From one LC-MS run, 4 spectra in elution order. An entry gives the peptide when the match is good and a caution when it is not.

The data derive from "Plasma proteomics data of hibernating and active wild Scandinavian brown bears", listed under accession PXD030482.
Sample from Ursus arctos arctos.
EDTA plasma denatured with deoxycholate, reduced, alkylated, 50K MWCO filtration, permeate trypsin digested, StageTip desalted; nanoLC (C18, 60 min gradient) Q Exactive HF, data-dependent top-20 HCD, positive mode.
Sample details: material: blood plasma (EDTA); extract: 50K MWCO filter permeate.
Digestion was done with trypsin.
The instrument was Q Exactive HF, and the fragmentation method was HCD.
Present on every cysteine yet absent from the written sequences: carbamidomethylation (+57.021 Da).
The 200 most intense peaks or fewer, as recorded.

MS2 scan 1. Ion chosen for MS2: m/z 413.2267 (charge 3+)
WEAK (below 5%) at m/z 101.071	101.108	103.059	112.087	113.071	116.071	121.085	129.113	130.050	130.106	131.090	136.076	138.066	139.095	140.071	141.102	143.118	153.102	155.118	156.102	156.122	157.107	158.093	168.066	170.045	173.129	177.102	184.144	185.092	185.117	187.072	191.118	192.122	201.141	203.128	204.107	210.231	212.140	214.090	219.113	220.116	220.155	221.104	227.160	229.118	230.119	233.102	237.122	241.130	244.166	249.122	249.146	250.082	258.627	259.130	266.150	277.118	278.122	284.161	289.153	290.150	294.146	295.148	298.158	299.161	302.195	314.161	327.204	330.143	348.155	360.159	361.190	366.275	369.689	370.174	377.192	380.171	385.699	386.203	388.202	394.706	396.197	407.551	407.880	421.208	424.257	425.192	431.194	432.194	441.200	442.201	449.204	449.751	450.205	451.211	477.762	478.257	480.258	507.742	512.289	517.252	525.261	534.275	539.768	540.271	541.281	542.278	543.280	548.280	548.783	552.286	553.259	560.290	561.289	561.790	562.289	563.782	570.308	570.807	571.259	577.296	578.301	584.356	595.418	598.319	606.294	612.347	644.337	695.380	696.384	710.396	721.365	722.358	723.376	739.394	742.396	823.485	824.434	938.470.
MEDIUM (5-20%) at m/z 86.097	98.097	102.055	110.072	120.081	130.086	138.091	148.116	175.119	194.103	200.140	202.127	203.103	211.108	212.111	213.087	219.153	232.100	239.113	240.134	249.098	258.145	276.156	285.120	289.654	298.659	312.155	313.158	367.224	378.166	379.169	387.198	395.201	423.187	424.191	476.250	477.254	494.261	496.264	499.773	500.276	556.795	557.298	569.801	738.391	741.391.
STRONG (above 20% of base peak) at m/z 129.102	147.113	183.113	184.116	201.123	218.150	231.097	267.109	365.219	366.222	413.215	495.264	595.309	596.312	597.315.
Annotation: 175.119 [y1], 387.198 [y3], 194.103 [y3++], 644.337 [y6], 741.391 [y7], 499.773 [y9++], 556.795 [y10++], 240.134 [b2], 249.146 [b4++], 738.391 [b7], 157.107 [y1-H2O], 158.093 [y1-NH3], 370.174 [y3-NH3], 723.376 [y7-H2O], 548.280 [y10-NH3++], 480.258 [b4-NH3], 721.365 [b7-NH3], 98.097 [a1], 212.140 [a2], 710.396 [a7], 407.551 [prec-NH3+++], 86.097 [imm L/I], 112.087 [imm R-NH3], 129.113 [imm R], 388.202 [y3 isotope], 500.276 [y9++ isotope], 548.783 [y10-NH3++ isotope], 557.298 [y10++ isotope], 739.394 [b7 isotope], 742.396 [y7 isotope]
Proposed peptides:
1. (+26)-VNTRPSGIPDR (prob. 30%)

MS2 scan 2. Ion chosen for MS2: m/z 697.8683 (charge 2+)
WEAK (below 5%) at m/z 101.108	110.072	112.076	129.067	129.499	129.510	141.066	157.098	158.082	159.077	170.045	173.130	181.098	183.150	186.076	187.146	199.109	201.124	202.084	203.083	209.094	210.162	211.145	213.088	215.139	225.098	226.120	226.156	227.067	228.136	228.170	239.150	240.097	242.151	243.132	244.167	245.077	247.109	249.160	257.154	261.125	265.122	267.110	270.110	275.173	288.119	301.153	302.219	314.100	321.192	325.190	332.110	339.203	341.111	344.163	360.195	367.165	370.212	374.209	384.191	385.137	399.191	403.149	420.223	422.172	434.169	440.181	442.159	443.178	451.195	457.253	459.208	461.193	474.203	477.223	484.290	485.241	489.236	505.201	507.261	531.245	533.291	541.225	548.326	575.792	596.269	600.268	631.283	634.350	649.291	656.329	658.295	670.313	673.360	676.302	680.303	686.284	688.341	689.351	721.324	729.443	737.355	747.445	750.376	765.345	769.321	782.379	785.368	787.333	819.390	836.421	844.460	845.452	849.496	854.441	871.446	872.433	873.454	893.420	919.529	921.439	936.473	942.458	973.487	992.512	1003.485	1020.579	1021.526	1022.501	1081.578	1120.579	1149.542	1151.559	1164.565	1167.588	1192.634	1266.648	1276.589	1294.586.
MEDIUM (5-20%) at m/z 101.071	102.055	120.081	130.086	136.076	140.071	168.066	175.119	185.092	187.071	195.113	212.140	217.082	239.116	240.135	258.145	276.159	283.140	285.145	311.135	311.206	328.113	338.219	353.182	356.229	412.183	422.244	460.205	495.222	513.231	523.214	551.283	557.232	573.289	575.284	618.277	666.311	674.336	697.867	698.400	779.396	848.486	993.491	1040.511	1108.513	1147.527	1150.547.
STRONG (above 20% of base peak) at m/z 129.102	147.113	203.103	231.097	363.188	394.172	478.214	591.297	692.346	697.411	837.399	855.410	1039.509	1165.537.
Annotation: 147.113 [y1], 275.173 [y2], 422.244 [y3], 551.283 [y4], 666.311 [y5], 779.396 [y6], 942.458 [y7], 1039.509 [y8], 1167.588 [y9], 1266.648 [y10], 228.170 [b2], 356.229 [b3], 844.460 [b7], 973.487 [b8], 1120.579 [b9], 129.102 [y1-H2O], 130.086 [y1-NH3], 258.145 [y2-NH3], 649.291 [y5-NH3], 1150.547 [y9-NH3], 575.284 [y9-H2O++], 210.162 [b2-H2O], 211.145 [b2-NH3], 338.219 [b3-H2O], 339.203 [b3-NH3], 101.108 [a1], 689.351 [prec-NH3++], 697.867 [prec++], 101.071 [imm Q], 102.055 [imm E], 120.081 [imm F], 136.076 [imm Y], 1040.511 [y8 isotope], 1151.559 [y9-NH3 isotope]
Proposed peptides:
1. KVQPYLDEFQK (prob. 99%)
Backbone bonds with an ion: 10 of 10; Order taken from the database: none

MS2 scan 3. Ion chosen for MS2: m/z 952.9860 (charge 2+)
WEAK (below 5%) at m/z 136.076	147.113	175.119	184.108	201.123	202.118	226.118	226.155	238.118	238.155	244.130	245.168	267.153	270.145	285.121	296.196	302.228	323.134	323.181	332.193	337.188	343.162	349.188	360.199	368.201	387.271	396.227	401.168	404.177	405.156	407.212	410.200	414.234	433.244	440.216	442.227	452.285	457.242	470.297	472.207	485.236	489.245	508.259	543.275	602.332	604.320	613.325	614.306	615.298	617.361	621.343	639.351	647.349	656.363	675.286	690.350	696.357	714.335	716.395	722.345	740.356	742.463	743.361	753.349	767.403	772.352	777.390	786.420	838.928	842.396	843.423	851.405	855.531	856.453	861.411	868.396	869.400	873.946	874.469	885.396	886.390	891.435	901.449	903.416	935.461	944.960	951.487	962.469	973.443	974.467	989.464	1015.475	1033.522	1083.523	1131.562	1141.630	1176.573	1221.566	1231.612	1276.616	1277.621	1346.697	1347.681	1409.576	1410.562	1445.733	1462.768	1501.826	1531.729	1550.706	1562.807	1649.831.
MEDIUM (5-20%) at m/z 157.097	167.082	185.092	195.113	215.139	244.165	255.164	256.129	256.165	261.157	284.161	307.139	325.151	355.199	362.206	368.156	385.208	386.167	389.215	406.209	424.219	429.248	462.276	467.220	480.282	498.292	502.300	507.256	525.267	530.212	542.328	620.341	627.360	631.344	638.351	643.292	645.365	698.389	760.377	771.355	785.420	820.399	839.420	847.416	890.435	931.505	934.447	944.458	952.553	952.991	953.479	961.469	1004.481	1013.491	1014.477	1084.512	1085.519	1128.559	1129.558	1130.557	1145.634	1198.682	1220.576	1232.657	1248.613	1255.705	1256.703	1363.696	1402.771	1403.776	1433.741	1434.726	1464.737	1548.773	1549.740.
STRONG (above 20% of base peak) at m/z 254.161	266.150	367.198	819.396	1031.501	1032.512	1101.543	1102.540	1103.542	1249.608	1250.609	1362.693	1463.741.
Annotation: 147.113 [y1], 261.157 [y2], 332.193 [y3], 389.215 [y4], 502.300 [y5], 631.344 [y6], 847.416 [y8], 934.447 [y9], 1031.501 [y10], 1102.540 [y11], 1249.608 [y12], 1362.693 [y13], 1463.741 [y14], 1562.807 [y15], 1649.831 [y16], 873.946 [y17++], 256.129 [b3], 343.162 [b4], 442.227 [b5], 543.275 [b6], 656.363 [b7], 874.469 [b9], 244.130 [y2-NH3], 613.325 [y6-H2O], 743.361 [y7-NH3], 1013.491 [y10-H2O], 1014.477 [y10-NH3], 1445.733 [y14-H2O], 238.118 [b3-H2O], 325.151 [b4-H2O], 424.219 [b5-H2O], 525.267 [b6-H2O], 638.351 [b7-H2O], 785.420 [b8-H2O], 856.453 [b9-H2O], 414.234 [a5], 952.991 [prec++], 157.097 [int PS-CO], 167.082 [int PS-H2O], 185.092 [int PS], 201.123 [int VT], 215.139 [int TL], 266.150 [int PSV-H2O], 284.161 [int PSV], 355.199 [int APSV], 362.206 [int TLF], 385.208 [int PSVT], 401.168 [int PSSE], 429.248 [int LFAP], 433.244 [int TLFA], 498.292 [int PSVTL], 530.212 [int PSSEE], 643.292 [int PSSEEL], 645.365 [int PSVTLF], 267.153 [int PSV-H2O isotope], 639.351 [b7-H2O isotope], 786.420 [b8-H2O isotope], 1015.475 [y10-NH3 isotope], 1032.512 [y10 isotope], 1033.522 [y10 2nd isotope], 1103.542 [y11 isotope], 1250.609 [y12 isotope], 1363.696 [y13 isotope], 1464.737 [y14 isotope]
Proposed peptides:
1. SAPSVTLFAPSSEELGANK (prob. 75%)

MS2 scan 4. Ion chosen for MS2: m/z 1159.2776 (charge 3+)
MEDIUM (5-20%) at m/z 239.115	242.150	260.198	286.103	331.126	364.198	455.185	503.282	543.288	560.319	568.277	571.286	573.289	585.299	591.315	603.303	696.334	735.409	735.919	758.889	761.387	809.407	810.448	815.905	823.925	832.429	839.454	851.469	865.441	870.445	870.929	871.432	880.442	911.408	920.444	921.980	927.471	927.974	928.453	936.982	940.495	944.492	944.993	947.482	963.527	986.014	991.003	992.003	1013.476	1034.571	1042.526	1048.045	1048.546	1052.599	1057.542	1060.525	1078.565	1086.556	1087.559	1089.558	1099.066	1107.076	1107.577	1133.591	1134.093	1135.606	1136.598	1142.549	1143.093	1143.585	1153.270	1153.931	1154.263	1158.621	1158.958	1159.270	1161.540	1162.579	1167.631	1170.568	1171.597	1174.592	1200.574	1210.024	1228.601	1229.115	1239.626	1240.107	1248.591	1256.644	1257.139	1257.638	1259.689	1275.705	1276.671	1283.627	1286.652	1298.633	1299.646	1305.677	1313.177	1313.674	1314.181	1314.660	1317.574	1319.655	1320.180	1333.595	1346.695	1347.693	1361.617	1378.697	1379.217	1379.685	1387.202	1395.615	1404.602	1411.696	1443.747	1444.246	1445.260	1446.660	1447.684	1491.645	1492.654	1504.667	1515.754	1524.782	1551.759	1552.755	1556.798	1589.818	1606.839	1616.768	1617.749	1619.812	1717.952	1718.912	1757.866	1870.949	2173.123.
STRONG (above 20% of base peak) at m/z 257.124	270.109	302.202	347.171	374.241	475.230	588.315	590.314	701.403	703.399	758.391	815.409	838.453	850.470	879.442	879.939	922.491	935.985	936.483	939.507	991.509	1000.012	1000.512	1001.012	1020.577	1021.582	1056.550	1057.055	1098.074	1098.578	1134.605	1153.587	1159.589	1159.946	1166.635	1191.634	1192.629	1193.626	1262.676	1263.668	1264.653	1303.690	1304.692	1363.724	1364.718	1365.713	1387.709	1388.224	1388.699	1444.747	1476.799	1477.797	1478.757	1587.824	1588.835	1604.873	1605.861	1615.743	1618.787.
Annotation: 260.198 [y2], 374.241 [y3], 503.282 [y4], 590.314 [y5], 703.399 [y6], 850.470 [y7], 1020.577 [y9], 1191.634 [y11], 1262.676 [y12], 1363.724 [y13], 1476.799 [y14], 1604.873 [y15], 1717.952 [y16], 1086.556 [y20++], 1387.709 [y25++], 347.171 [b3], 475.230 [b4], 588.315 [b5], 701.403 [b6], 838.453 [b7], 939.507 [b8], 1052.599 [b9], 1166.635 [b10], 1303.690 [b11], 1515.754 [b13], 758.391 [b13++], 815.409 [b14++], 1757.866 [b15], 879.442 [b15++], 1870.949 [b16], 935.985 [b16++], 1000.012 [b17++], 1056.550 [b18++], 1107.076 [b19++], 1256.644 [b23++], 1313.177 [b24++], 573.289 [y5-NH3], 1346.695 [y13-NH3], 1587.824 [y15-NH3], 1378.697 [y25-H2O++], 1379.217 [y25-NH3++], 571.286 [b5-NH3], 1034.571 [b9-H2O], 1286.652 [b11-NH3], 870.445 [b15-H2O++], 870.929 [b15-NH3++], 927.471 [b16-NH3++], 991.003 [b17-H2O++], 991.509 [b17-NH3++], 1048.045 [b18-NH3++], 1098.074 [b19-H2O++], 1133.591 [b20-H2O++], 1162.579 [b21-NH3++], 560.319 [a5], 1275.705 [a11], 1153.270 [prec-NH3+++], 239.115 [int HT], 242.150 [int QL], 257.124 [int QQ], 331.126 [int SEN], 455.185 [int PDNQ], 568.277 [int PDNQL], 696.334 [int PDNQLQ], 591.315 [y5 isotope], 758.889 [b13++ isotope], 815.905 [b14++ isotope], 839.454 [b7 isotope], 851.469 [y7 isotope], 871.432 [b15-NH3++ isotope], 879.939 [b15++ isotope], 880.442 [b15++ 2nd isotope], 927.974 [b16-NH3++ isotope], 936.483 [b16++ isotope], 936.982 [b16++ 2nd isotope], 992.003 [b17-NH3++ isotope], 1000.512 [b17++ isotope], 1001.012 [b17++ 2nd isotope], 1021.582 [y9 isotope], 1048.546 [b18-NH3++ isotope], 1057.055 [b18++ isotope], 1098.578 [b19-H2O++ isotope], 1107.577 [b19++ isotope], 1134.093 [b20-H2O++ isotope], 1167.631 [b10 isotope], 1192.629 [y11 isotope], 1193.626 [y11 2nd isotope], 1257.139 [b23++ isotope], 1257.638 [b23++ 2nd isotope], 1304.692 [b11 isotope], 1313.674 [b24++ isotope], 1314.181 [b24++ 2nd isotope], 1347.693 [y13-NH3 isotope], 1364.718 [y13 isotope], 1365.713 [y13 2nd isotope], 1477.797 [y14 isotope], 1588.835 [y15-NH3 isotope]
Proposed peptides:
1. AFQQLLHTLNHPDNQLQLTAGNGLFISENIK at M+1 (prob. 85%)
Backbone bonds with an ion: 25 of 30; Order taken from the database: A1-Q3, P12-D13, G21-N22, I30-K31